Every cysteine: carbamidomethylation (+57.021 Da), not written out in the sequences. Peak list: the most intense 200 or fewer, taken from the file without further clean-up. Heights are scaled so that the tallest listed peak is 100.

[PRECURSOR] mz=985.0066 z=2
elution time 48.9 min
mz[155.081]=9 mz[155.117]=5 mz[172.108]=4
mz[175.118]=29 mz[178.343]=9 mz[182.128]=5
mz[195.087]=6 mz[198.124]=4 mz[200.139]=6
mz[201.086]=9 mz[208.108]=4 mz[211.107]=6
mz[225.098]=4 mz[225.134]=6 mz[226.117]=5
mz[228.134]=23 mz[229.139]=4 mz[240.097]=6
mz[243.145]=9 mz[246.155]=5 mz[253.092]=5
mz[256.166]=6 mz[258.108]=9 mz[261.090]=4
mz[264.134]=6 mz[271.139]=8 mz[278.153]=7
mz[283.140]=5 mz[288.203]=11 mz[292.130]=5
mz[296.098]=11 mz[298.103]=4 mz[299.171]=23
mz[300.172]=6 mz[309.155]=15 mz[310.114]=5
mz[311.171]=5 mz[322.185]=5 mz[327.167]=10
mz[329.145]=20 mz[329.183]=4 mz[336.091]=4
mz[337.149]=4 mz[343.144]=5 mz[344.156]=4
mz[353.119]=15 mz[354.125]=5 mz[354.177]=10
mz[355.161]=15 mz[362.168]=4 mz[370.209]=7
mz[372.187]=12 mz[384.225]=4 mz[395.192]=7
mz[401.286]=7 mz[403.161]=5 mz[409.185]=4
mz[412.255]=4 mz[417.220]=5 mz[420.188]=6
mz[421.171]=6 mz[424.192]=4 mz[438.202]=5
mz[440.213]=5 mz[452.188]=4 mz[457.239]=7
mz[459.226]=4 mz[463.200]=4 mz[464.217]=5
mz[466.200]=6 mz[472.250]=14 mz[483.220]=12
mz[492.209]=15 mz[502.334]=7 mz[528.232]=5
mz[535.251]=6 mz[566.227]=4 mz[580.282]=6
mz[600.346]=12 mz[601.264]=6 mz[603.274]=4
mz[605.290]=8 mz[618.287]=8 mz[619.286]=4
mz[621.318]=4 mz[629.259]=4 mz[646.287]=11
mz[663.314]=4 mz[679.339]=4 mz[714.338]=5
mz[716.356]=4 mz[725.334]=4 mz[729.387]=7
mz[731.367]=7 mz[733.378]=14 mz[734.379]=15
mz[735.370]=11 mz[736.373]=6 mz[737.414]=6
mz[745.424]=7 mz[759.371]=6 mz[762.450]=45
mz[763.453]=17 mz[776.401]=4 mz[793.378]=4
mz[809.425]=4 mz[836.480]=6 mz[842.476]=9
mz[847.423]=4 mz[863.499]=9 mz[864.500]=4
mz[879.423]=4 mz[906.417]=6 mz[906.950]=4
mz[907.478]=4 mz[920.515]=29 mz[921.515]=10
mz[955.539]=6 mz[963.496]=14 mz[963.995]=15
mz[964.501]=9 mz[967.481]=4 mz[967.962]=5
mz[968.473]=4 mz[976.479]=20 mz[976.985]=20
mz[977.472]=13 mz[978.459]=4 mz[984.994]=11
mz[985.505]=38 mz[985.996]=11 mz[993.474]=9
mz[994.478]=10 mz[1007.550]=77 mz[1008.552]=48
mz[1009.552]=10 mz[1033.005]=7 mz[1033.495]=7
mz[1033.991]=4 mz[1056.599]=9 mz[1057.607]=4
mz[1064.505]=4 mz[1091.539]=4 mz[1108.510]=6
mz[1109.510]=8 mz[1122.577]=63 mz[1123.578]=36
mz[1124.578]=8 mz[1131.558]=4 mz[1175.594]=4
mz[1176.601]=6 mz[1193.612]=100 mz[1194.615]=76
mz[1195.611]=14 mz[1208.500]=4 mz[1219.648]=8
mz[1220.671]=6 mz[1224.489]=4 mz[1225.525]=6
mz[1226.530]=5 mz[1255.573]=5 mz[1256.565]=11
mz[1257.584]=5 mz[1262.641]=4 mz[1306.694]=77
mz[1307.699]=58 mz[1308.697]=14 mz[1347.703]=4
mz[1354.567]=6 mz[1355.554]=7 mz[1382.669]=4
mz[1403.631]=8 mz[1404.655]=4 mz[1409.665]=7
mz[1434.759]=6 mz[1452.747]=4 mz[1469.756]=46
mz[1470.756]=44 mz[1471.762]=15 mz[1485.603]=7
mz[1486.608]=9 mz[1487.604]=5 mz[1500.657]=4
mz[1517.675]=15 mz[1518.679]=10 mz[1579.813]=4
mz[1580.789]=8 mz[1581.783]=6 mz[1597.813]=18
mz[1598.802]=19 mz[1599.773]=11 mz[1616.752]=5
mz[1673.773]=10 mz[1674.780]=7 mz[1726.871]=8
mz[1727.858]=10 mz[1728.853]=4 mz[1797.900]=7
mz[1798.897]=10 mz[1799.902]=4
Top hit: [Carbamyl]-KAEQYLADSGTPYTIIR (prob. 90%)
Modified residues: carbamylation on the N-terminus
Precursor error: +1.7 ppm
Share of listed intensity explained: 53%
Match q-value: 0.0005
Observed mass: 1967.999 Da
Order taken from the database: P12-Y13
Ions assigned:
172.108  b1
175.118  y1
201.086  internal AE
225.134  b2-H2O
226.117  b2-NH3
240.097  internal EQ-H2O
243.145  b2
258.108  internal EQ
264.134  internal QY-CO
288.203  y2
292.130  internal QY
329.145  internal AEQ
354.177  b3-H2O
355.161  b3-NH3
362.168  internal TPY
372.187  b3
401.286  y3
403.161  internal EQY-H2O
421.171  internal EQY
483.220  b4-NH3
492.209  internal AEQY
502.334  y4
646.287  b5-NH3
663.314  b5
725.334  b13-H2O^2
745.424  y6-NH3
759.371  b6-NH3
762.450  y6
763.453  y6 13C
847.423  b7
863.499  y7
864.500  y7 13C
920.515  y8
921.515  y8 13C
1007.550  y9
1008.552  y9 13C
1009.552  y9 13C2
1122.577  y10
1123.578  y10 13C
1124.578  y10 13C2
1175.594  y11-H2O
1176.601  y11-H2O 13C
1193.612  y11
1194.615  y11 13C
1195.611  y11 13C2
1306.694  y12
1307.699  y12 13C
1308.697  y12 13C2
1469.756  y13
1470.756  y13 13C
1471.762  y13 13C2
1579.813  y14-H2O
1580.789  y14-NH3
1581.783  y14-NH3 13C
1597.813  y14
1726.871  y15
1797.900  y16
1798.897  y16 13C
1799.902  y16 13C2

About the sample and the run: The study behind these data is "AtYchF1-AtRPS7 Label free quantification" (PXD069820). Species of origin: Arabidopsis thaliana. Digestion of the proteins employed trypsin. Acquired on Orbitrap Fusion Lumos with HCD.